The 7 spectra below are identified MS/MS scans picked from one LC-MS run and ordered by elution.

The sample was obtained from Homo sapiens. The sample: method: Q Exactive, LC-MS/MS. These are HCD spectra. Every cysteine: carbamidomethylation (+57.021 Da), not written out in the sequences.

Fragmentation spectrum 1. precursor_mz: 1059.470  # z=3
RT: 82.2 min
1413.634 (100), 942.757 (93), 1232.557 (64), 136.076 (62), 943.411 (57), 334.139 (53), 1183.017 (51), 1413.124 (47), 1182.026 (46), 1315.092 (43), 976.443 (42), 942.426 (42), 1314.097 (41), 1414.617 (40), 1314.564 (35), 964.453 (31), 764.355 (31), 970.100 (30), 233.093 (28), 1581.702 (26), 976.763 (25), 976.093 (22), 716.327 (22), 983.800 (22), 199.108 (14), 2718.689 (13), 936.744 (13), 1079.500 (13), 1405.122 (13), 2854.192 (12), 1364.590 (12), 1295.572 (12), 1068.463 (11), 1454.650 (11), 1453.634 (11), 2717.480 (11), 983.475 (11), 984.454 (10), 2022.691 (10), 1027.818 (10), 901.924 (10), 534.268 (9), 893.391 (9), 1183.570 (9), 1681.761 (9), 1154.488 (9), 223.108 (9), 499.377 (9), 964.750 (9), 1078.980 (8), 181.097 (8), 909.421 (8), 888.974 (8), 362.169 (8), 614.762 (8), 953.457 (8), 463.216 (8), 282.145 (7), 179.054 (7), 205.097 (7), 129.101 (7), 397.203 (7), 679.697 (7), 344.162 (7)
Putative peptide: YSTPTYTGGQSESHVQSASEDTVTERVEM
How sure: 0.90
Chemical formula: C131H202N36O54S; Calculated mass: 3175.3888 Da; Explained intensity: 42%; Organism: Homo sapiens
Matched peaks:
1413.634 (100) [y26²⁺ 13C], 942.757 (93) [?], 1232.557 (64) [y23²⁺], 136.076 (62) [imm(Y)], 943.411 (57) [?], 334.139 (53) [b3-H2O], 1183.017 (51) [?], 1413.124 (47) [y26²⁺], 1182.026 (46) [y22²⁺], 1315.092 (43) [?], 976.443 (42) [?], 942.426 (42) [?], 1314.097 (41) [y24²⁺], 1414.617 (40) [?], 1314.564 (35) [?], 964.453 (31) [?], 764.355 (31) [y6], 970.100 (30) [?], 233.093 (28) [b2-H2O], 1581.702 (26) [y14], 976.763 (25) [?], 976.093 (22) [?], 716.327 (22) [?], 983.800 (22) [?], 199.108 (14) [?], 2718.689 (13) [?], 936.744 (13) [?], 1079.500 (13) [y9], 1405.122 (13) [?], 2854.192 (12) [?], 1364.590 (12) [y25²⁺], 1295.572 (12) [y11], 1068.463 (11) [?], 1454.650 (11) [y27-H2O²⁺], 1453.634 (11) [y13], 2717.480 (11) [?], 983.475 (11) [?], 984.454 (10) [?], 2022.691 (10) [?], 1027.818 (10) [?], 901.924 (10) [?], 534.268 (9) [y4], 893.391 (9) [?], 1183.570 (9) [?], 1681.761 (9) [?], 1154.488 (9) [?], 223.108 (9) [a2], 499.377 (9) [?], 964.750 (9) [?], 1078.980 (8) [?], 181.097 (8) [?], 909.421 (8) [y16²⁺], 888.974 (8) [?], 362.169 (8) [internal PTY], 614.762 (8) [?], 953.457 (8) [?], 463.216 (8) [internal TPTY], 282.145 (7) [?], 179.054 (7) [?], 205.097 (7) [?], 129.101 (7) [?], 397.203 (7) [?], 679.697 (7) [?], 344.162 (7) [internal PTY-H2O]

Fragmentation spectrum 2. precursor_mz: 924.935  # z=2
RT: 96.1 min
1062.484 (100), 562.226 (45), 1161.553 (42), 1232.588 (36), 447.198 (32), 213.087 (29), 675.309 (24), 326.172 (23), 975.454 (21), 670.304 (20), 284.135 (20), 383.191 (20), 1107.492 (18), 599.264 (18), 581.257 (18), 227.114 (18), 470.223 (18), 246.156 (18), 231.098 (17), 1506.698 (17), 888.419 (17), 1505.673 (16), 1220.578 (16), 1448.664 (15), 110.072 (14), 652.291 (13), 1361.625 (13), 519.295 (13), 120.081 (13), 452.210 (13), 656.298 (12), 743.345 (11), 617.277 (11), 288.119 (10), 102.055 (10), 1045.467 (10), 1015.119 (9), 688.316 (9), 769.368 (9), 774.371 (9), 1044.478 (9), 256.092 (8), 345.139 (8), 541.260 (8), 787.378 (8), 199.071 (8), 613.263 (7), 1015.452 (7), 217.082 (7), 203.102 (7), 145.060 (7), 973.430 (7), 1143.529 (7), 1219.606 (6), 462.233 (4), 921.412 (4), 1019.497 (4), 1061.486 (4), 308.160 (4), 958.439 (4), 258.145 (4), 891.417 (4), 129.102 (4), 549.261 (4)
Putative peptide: ETLGSEAVSSNVIDYGHA
How sure: 0.99
Chemical formula: C78H121N21O31; Calculated mass: 1847.8537 Da; Explained intensity: 72%; Organism: Homo sapiens
Matched peaks:
1062.484 (100) [y10], 562.226 (45) [y5], 1161.553 (42) [y11], 1232.588 (36) [y12], 447.198 (32) [y4], 213.087 (29) [b2-H2O], 675.309 (24) [y6], 326.172 (23) [b3-H2O], 975.454 (21) [y9], 670.304 (20) [b7-H2O], 284.135 (20) [y3], 383.191 (20) [b4-H2O], 1107.492 (18) [?], 599.264 (18) [b6-H2O], 581.257 (18) [?], 227.114 (18) [y2], 470.223 (18) [b5-H2O], 246.156 (18) [?], 231.098 (17) [b2], 1506.698 (17) [?], 888.419 (17) [y8], 1505.673 (16) [y15], 1220.578 (16) [?], 1448.664 (15) [y14], 110.072 (14) [imm(H)], 652.291 (13) [?], 1361.625 (13) [y13], 519.295 (13) [?], 120.081 (13) [?], 452.210 (13) [?], 656.298 (12) [?], 743.345 (11) [?], 617.277 (11) [b6], 288.119 (10) [internal SEA], 102.055 (10) [a1], 1045.467 (10) [y10-NH3], 1015.119 (9) [?], 688.316 (9) [b7], 769.368 (9) [b8-H2O], 774.371 (9) [y7], 1044.478 (9) [y10-H2O], 256.092 (8) [?], 345.139 (8) [internal GSEA], 541.260 (8) [?], 787.378 (8) [b8], 199.071 (8) [internal SE-H2O], 613.263 (7) [?], 1015.452 (7) [?], 217.082 (7) [internal SE], 203.102 (7) [a2], 145.060 (7) [internal GS], 973.430 (7) [?], 1143.529 (7) [?], 1219.606 (6) [?], 462.233 (4) [?], 921.412 (4) [?], 1019.497 (4) [?], 1061.486 (4) [?], 308.160 (4) [?], 958.439 (4) [?], 258.145 (4) [internal LGS], 891.417 (4) [?], 129.102 (4) [?], 549.261 (4) [?]
Another precursor seems to contribute: PMDTSVLSEEGGEPFQK, charge 2, m/z 925.93; its peaks: 519.295 is y4 | 891.417 is y8 | 1107.492 is y10 | 1220.578 is y11

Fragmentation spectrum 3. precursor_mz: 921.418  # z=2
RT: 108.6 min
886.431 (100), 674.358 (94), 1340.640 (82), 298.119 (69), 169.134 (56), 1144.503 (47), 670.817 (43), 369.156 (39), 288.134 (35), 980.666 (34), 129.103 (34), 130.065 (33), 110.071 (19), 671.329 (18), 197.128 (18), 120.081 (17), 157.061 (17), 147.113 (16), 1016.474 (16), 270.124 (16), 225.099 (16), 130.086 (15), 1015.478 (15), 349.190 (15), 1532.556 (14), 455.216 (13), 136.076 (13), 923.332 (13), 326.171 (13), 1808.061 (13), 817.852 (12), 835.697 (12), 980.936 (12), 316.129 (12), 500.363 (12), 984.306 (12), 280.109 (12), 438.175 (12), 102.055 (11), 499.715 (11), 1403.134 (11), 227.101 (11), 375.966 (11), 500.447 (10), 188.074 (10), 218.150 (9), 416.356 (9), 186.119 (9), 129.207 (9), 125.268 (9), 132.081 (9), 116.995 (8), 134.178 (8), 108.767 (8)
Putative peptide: EWADPVEEPDPEVMAK
How sure: 0.99
Chemical formula: C81H120N18O29S; Calculated mass: 1840.8189 Da; Explained intensity: 60%; Organism: Homo sapiens
Matched peaks:
886.431 (100) [y8], 674.358 (94) [y6], 1340.640 (82) [y12], 298.119 (69) [b2-H2O], 169.134 (56) [internal PV-CO], 1144.503 (47) [?], 670.817 (43) [y12²⁺], 369.156 (39) [b3-H2O], 288.134 (35) [a2], 980.666 (34) [?], 129.103 (34) [y1-H2O], 130.065 (33) [?], 110.071 (19) [?], 671.329 (18) [?], 197.128 (18) [internal PV], 120.081 (17) [?], 157.061 (17) [?], 147.113 (16) [y1], 1016.474 (16) [y9 13C], 270.124 (16) [?], 225.099 (16) [?], 130.086 (15) [y1-NH3], 1015.478 (15) [y9], 349.190 (15) [y3], 1532.556 (14) [?], 455.216 (13) [internal PVEE], 136.076 (13) [?], 923.332 (13) [?], 326.171 (13) [internal PVE], 1808.061 (13) [?], 817.852 (12) [?], 835.697 (12) [?], 980.936 (12) [?], 316.129 (12) [b2], 500.363 (12) [?], 984.306 (12) [?], 280.109 (12) [?], 438.175 (12) [?], 102.055 (11) [a1], 499.715 (11) [?], 1403.134 (11) [?], 227.101 (11) [internal EP], 375.966 (11) [?], 500.447 (10) [?], 188.074 (10) [?], 218.150 (9) [y2], 416.356 (9) [?], 186.119 (9) [?], 129.207 (9) [?], 125.268 (9) [?], 132.081 (9) [?], 116.995 (8) [?], 134.178 (8) [?], 108.767 (8) [?]

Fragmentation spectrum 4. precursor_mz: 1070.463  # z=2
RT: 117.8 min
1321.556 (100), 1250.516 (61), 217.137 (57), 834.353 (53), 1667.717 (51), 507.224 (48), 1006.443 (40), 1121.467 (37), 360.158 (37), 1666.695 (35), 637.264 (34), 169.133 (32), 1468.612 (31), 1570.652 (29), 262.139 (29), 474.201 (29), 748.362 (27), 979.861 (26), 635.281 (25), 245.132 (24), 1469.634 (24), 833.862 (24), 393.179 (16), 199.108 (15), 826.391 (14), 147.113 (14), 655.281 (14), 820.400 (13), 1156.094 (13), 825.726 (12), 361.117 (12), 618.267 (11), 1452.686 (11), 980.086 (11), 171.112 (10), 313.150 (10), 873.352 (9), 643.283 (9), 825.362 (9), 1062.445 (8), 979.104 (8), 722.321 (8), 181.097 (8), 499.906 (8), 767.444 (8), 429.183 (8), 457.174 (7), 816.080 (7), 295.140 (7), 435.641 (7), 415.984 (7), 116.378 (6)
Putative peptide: LMDNPTFAEDEELQNMDK
How sure: 0.99
Chemical formula: C89H138N22O35S2; Calculated mass: 2138.9136 Da; Explained intensity: 63%; Organism: Homo sapiens
Matched peaks:
1321.556 (100) [y11], 1250.516 (61) [y10], 217.137 (57) [a2], 834.353 (53) [?], 1667.717 (51) [?], 507.224 (48) [y4], 1006.443 (40) [y8], 1121.467 (37) [y9], 360.158 (37) [b3], 1666.695 (35) [y14], 637.264 (34) [?], 169.133 (32) [?], 1468.612 (31) [y12], 1570.652 (29) [?], 262.139 (29) [y2], 474.201 (29) [b4], 748.362 (27) [y6], 979.861 (26) [?], 635.281 (25) [y5], 245.132 (24) [b2], 1469.634 (24) [?], 833.862 (24) [y14²⁺], 393.179 (16) [y3], 199.108 (15) [internal PT], 826.391 (14) [?], 147.113 (14) [y1], 655.281 (14) [b6-NH3], 820.400 (13) [?], 1156.094 (13) [?], 825.726 (12) [?], 361.117 (12) [internal MDN], 618.267 (11) [?], 1452.686 (11) [?], 980.086 (11) [?], 171.112 (10) [internal PT-CO], 313.150 (10) [internal NPT], 873.352 (9) [?], 643.283 (9) [?], 825.362 (9) [y14-NH3²⁺], 1062.445 (8) [?], 979.104 (8) [?], 722.321 (8) [?], 181.097 (8) [internal PT-H2O], 499.906 (8) [?], 767.444 (8) [?], 429.183 (8) [?], 457.174 (7) [b4-NH3], 816.080 (7) [?], 295.140 (7) [internal NPT-H2O], 435.641 (7) [?], 415.984 (7) [?], 116.378 (6) [?]

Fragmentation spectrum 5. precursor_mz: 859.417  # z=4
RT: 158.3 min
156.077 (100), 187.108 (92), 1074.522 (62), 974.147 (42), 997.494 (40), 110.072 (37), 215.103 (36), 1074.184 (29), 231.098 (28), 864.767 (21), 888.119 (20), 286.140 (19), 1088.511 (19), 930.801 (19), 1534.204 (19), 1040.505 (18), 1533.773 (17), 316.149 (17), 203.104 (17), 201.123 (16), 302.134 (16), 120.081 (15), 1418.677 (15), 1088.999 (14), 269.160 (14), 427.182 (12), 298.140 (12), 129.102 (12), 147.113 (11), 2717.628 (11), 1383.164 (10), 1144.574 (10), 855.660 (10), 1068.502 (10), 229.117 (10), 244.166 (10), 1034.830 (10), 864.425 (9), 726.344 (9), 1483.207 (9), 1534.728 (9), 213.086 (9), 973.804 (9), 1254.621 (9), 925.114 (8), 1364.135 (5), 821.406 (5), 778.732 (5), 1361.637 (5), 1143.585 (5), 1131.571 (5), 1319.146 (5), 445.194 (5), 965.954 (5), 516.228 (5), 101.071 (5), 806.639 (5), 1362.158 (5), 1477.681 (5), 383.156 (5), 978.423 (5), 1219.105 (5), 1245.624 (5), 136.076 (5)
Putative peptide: DVTEAEQAEEQARQEEQVVRQQELDNLLH
How sure: 0.90
Chemical formula: C141H228N44O56; Calculated mass: 3433.6346 Da; Explained intensity: 64%; Organism: Homo sapiens
Matched peaks:
156.077 (100) [y1], 187.108 (92) [a2], 1074.522 (62) [y27³⁺ 13C], 974.147 (42) [?], 997.494 (40) [y25³⁺], 110.072 (37) [imm(H)], 215.103 (36) [b2], 1074.184 (29) [y27³⁺], 231.098 (28) [internal TE], 864.767 (21) [y21³⁺ 13C], 888.119 (20) [y22³⁺], 286.140 (19) [?], 1088.511 (19) [?], 930.801 (19) [y23³⁺], 1534.204 (19) [?], 1040.505 (18) [y26³⁺], 1533.773 (17) [?], 316.149 (17) [b3], 203.104 (17) [internal TE-CO], 201.123 (16) [internal VT], 302.134 (16) [internal TEA], 120.081 (15) [?], 1418.677 (15) [?], 1088.999 (14) [?], 269.160 (14) [y2], 427.182 (12) [b4-H2O], 298.140 (12) [b3-H2O], 129.102 (12) [?], 147.113 (11) [?], 2717.628 (11) [?], 1383.164 (10) [?], 1144.574 (10) [?], 855.660 (10) [?], 1068.502 (10) [?], 229.117 (10) [internal LD], 244.166 (10) [?], 1034.830 (10) [?], 864.425 (9) [y21³⁺], 726.344 (9) [?], 1483.207 (9) [?], 1534.728 (9) [?], 213.086 (9) [internal TE-H2O], 973.804 (9) [y24³⁺], 1254.621 (9) [?], 925.114 (8) [?], 1364.135 (5) [?], 821.406 (5) [y20³⁺], 778.732 (5) [?], 1361.637 (5) [?], 1143.585 (5) [?], 1131.571 (5) [?], 1319.146 (5) [?], 445.194 (5) [b4], 965.954 (5) [?], 516.228 (5) [b5], 101.071 (5) [imm(Q)], 806.639 (5) [?], 1362.158 (5) [?], 1477.681 (5) [?], 383.156 (5) [?], 978.423 (5) [?], 1219.105 (5) [?], 1245.624 (5) [?], 136.076 (5) [?]

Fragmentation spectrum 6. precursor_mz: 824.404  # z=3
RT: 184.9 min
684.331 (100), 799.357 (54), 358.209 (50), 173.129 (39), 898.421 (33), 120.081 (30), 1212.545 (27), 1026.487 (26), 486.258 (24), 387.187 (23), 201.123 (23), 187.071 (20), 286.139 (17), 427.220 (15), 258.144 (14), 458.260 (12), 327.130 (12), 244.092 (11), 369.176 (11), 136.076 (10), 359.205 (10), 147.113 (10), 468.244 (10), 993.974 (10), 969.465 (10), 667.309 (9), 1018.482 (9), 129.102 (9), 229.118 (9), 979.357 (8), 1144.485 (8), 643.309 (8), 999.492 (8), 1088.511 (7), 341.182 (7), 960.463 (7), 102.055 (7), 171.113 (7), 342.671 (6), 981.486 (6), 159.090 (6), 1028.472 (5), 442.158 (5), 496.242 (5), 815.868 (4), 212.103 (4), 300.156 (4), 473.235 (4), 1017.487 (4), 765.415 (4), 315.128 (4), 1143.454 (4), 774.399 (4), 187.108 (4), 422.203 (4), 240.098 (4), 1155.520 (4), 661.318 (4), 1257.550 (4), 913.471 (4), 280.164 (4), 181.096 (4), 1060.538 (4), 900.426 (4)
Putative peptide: SLGEVPTVESFLGEGAVDPNDPNK
How sure: 0.99
Chemical formula: C107H167N27O40; Calculated mass: 2470.1864 Da; Explained intensity: 82%; Organism: Homo sapiens
Matched peaks:
684.331 (100) [y6], 799.357 (54) [y7], 358.209 (50) [y3], 173.129 (39) [a2], 898.421 (33) [y8], 120.081 (30) [imm(F)], 1212.545 (27) [y12], 1026.487 (26) [y10], 486.258 (24) [b5], 387.187 (23) [b4], 201.123 (23) [b2], 187.071 (20) [internal GE], 286.139 (17) [internal GEV], 427.220 (15) [internal EVPT], 258.144 (14) [b3], 458.260 (12) [a5], 327.130 (12) [internal DPN], 244.092 (11) [internal GEG], 369.176 (11) [b4-H2O], 136.076 (10) [?], 359.205 (10) [?], 147.113 (10) [y1], 468.244 (10) [b5-H2O], 993.974 (10) [?], 969.465 (10) [y9], 667.309 (9) [y6-NH3], 1018.482 (9) [?], 129.102 (9) [y1-H2O], 229.118 (9) [internal EV], 979.357 (8) [?], 1144.485 (8) [?], 643.309 (8) [?], 999.492 (8) [b10], 1088.511 (7) [?], 341.182 (7) [y3-NH3], 960.463 (7) [?], 102.055 (7) [imm(E)], 171.113 (7) [internal LG], 342.671 (6) [y6²⁺], 981.486 (6) [b10-H2O], 159.090 (6) [?], 1028.472 (5) [?], 442.158 (5) [internal DPND], 496.242 (5) [?], 815.868 (4) [?], 212.103 (4) [internal PN], 300.156 (4) [internal LGE], 473.235 (4) [y4], 1017.487 (4) [?], 765.415 (4) [b8-H2O], 315.128 (4) [internal GEGA], 1143.454 (4) [?], 774.399 (4) [?], 187.108 (4) [?], 422.203 (4) [?], 240.098 (4) [?], 1155.520 (4) [y11], 661.318 (4) [internal PTVESF], 1257.550 (4) [?], 913.471 (4) [?], 280.164 (4) [?], 181.096 (4) [?], 1060.538 (4) [?], 900.426 (4) [?]

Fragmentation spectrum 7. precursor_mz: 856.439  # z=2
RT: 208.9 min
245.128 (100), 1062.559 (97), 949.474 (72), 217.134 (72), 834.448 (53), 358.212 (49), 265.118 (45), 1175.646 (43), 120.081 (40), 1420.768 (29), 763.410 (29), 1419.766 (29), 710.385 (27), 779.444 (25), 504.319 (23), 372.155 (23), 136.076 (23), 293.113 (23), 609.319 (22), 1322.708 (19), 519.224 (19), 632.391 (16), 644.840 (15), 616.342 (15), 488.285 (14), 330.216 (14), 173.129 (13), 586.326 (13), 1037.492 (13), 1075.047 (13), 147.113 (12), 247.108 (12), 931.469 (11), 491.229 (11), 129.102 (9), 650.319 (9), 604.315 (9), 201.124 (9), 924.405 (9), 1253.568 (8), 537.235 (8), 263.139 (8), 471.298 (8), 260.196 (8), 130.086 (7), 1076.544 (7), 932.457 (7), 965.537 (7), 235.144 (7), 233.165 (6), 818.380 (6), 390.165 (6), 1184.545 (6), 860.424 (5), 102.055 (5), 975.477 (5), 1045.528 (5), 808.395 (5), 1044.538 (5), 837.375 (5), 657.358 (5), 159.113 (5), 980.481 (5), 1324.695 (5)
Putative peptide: EYPFILDAFQREAI
How sure: 0.99
Chemical formula: C81H118N18O23; Calculated mass: 1710.8617 Da; Explained intensity: 73%; Organism: Homo sapiens
Matched peaks:
245.128 (100) [internal PF], 1062.559 (97) [y9], 949.474 (72) [b8], 217.134 (72) [internal PF-CO], 834.448 (53) [y7], 358.212 (49) [internal PFI], 265.118 (45) [a2], 1175.646 (43) [y10], 120.081 (40) [imm(F)], 1420.768 (29) [y12 13C], 763.410 (29) [b6], 1419.766 (29) [y12], 710.385 (27) [y12²⁺], 779.444 (25) [?], 504.319 (23) [?], 372.155 (23) [b3-H2O], 136.076 (23) [imm(Y)], 293.113 (23) [b2], 609.319 (22) [?], 1322.708 (19) [y11], 519.224 (19) [b4-H2O], 632.391 (16) [?], 644.840 (15) [?], 616.342 (15) [y5], 488.285 (14) [y4], 330.216 (14) [?], 173.129 (13) [?], 586.326 (13) [internal PFILD], 1037.492 (13) [?], 1075.047 (13) [?], 147.113 (12) [?], 247.108 (12) [?], 931.469 (11) [?], 491.229 (11) [?], 129.102 (9) [?], 650.319 (9) [b5], 604.315 (9) [?], 201.124 (9) [?], 924.405 (9) [?], 1253.568 (8) [?], 537.235 (8) [b4], 263.139 (8) [?], 471.298 (8) [internal PFIL], 260.196 (8) [?], 130.086 (7) [?], 1076.544 (7) [?], 932.457 (7) [y8-NH3], 965.537 (7) [?], 235.144 (7) [?], 233.165 (6) [?], 818.380 (6) [?], 390.165 (6) [b3], 1184.545 (6) [?], 860.424 (5) [b7-H2O], 102.055 (5) [a1], 975.477 (5) [?], 1045.528 (5) [y9-NH3], 808.395 (5) [?], 1044.538 (5) [y9-H2O], 837.375 (5) [?], 657.358 (5) [internal PFILDA], 159.113 (5) [?], 980.481 (5) [?], 1324.695 (5) [?]